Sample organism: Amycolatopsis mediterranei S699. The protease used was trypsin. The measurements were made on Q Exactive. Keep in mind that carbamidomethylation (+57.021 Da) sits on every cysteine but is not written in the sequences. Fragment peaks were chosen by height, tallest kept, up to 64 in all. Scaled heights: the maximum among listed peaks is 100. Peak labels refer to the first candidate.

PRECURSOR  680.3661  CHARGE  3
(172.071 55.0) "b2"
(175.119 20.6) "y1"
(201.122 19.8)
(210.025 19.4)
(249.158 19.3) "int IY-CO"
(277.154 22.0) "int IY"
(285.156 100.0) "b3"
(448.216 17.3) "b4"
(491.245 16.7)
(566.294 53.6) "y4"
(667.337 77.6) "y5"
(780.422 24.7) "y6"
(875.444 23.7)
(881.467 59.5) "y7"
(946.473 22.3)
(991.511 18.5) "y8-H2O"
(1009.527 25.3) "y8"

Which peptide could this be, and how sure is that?
NGIYIIDLQQTLTYIDR
Probability correct: 99%